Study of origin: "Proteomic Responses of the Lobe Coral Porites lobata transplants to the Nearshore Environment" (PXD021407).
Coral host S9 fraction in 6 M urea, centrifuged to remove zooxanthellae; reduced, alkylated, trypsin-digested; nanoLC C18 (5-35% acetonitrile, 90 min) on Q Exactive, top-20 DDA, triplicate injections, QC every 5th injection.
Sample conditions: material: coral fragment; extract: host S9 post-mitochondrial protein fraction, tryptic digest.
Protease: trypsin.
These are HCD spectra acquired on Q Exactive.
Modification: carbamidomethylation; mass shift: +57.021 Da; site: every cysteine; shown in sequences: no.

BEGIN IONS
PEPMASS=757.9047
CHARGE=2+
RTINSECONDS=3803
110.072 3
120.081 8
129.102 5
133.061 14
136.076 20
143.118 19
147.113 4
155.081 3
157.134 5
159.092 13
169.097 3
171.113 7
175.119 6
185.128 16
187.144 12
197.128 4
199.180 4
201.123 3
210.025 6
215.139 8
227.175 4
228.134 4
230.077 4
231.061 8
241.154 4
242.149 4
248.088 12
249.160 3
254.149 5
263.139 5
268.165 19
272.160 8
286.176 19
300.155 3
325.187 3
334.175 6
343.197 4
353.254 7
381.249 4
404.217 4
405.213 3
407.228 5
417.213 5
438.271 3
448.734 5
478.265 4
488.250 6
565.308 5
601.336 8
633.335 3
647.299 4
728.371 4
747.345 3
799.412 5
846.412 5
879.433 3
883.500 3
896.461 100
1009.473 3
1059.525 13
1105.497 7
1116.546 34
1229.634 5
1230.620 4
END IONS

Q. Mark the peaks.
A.
ion	m/z
Y immonium	136.076
internal LG-CO	143.118
a2	157.134
internal PA	169.097
internal LG	171.113
y1	175.119
b2	185.128
internal TL-CO	187.144
internal TL-H2O	197.128
internal TL	215.139
internal TLG-H2O	254.149
b3-H2O	268.165
internal TLG	272.160
b3	286.176
internal LGY	334.175
internal ATLG	343.197
b4-H2O	381.249
b5-H2O	438.271
y8^2	448.734
y5	565.308
b6-H2O	601.336
y6	728.371
y7	799.412
y8-NH3	879.433
y8	896.461
y9	1059.525
y10	1116.546
y11	1229.634

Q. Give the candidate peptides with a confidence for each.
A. LATLGYPAYGYGIR (confidence 99%)

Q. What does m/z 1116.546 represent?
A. You are looking at y10 at m/z 1116.546, which corresponds to the last 10 residues (GYPAYGYGIR), charge 1+.

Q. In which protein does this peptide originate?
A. Alpha-1,4 glucan phosphorylase (PLOB_00020549, A0ABN8NJC0), residues 149 to 162.